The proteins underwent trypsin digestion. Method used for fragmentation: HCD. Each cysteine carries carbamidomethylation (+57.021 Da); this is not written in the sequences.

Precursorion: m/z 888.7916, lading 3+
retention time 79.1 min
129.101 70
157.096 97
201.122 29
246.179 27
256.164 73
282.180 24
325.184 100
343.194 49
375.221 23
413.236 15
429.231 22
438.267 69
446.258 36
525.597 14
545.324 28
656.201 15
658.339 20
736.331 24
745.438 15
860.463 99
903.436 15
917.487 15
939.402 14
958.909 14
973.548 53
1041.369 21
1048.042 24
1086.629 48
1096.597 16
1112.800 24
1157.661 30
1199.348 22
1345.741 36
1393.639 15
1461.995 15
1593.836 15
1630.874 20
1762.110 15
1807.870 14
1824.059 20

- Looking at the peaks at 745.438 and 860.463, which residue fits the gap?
  A residue mass of 115.027, that of aspartate (D), matches the observed gap of 115.025.

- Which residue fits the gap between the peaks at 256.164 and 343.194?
  Observed difference: 87.030. Matching residue: serine (S). Residue mass: 87.032.

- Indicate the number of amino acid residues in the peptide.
  25 residues in total.

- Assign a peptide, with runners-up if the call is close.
  [+43.0058]-LVSLETSCTPSTTSAILDSLVAEVK 99%

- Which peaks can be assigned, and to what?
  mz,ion
246.179,y2
375.221,y3
446.258,y4
545.324,y5
745.438,y7
860.463,y8
973.548,y9
1086.629,y10
1157.661,y11
1345.741,y13
1630.874,y16
157.096,b1
256.164,b2
343.194,b3
429.231,y4-NH3
325.184,b3-H2O
438.267,b4-H2O
129.101,a1
201.122,internal SL
413.236,internal AILD

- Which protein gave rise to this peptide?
  EMILIN-3 (EMILIN3, Q9NT22), residues 514 to 538.

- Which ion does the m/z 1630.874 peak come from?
  It is y16 at m/z 1630.874: the last 16 residues (PSTTSAILDSLVAEVK), charge 1+.